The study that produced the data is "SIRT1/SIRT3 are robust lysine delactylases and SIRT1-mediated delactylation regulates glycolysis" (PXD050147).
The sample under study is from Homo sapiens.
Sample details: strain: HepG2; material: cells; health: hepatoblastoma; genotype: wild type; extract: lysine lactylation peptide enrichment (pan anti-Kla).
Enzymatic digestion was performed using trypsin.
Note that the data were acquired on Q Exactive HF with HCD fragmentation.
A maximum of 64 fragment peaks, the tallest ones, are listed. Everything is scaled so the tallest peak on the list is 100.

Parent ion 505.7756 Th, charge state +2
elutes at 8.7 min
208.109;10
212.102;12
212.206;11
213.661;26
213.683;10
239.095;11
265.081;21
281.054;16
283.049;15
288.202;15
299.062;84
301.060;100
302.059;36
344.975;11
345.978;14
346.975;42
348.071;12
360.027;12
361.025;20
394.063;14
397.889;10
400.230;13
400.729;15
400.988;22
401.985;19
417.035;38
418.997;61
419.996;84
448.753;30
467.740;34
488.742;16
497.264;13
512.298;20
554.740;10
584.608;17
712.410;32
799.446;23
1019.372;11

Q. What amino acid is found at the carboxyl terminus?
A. That is arginine (R).

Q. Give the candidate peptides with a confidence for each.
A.
- NPSK[Lactyl]SHLR 0.90

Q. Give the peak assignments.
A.
y5	712.410
y7++	448.753
y6	799.446
y4	512.298
y2	288.202
y6++	400.230
precursor-NH3++	497.264
b2	212.102

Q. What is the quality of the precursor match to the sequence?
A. With a calculated m/z of 505.7725, the error comes to +6.1 ppm.

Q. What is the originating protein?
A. La-related protein 4B (LARP4B, Q92615), residues 412 to 419.